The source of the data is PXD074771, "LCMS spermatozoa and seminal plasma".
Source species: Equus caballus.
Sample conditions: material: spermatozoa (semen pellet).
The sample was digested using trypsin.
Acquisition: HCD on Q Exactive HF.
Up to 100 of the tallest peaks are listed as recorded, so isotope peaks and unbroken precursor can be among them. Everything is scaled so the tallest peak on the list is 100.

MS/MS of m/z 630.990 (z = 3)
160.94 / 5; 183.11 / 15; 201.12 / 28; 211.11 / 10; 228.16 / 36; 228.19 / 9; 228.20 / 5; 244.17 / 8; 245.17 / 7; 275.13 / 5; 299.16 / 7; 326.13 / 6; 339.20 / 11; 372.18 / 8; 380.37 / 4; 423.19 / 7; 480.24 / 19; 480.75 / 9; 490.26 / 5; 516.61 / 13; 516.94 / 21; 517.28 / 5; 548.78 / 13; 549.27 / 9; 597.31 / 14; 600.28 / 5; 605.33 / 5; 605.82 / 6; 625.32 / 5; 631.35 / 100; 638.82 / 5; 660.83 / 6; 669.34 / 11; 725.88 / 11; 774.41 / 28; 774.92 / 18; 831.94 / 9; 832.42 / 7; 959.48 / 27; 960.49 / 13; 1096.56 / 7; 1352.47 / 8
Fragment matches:
mz,ion
201.12,a2
211.11,b2-H2O
299.16,y5^2
326.13,b3-H2O
372.18,internal HPH
423.19,b4-H2O
480.24,y8^2
480.75,y8^2 13C
516.61,y13^3
516.94,y13^3 13C
517.28,y13^3 13C2
548.78,y9^2
597.31,y5
625.32,prec-NH3^3
638.82,b11-H2O^2
660.83,y11-NH3^2
669.34,y11^2
725.88,y12^2
774.41,y13^2
774.92,y13^2 13C
831.94,y14^2
959.48,y8
Candidate peptides: {"EVDPLQIHPQHPHTSR": "90%"}
Matched intensity: 51%; Bond coverage: 7 of 15; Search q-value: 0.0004; Protein match: Proteasome inhibitor PI31 subunit (PSMF1, F6YY33); Neutral mass: 1889.948 Da; Residues the ladder does not order: E1-V2, Q6-I7, P9-H11, P12-R16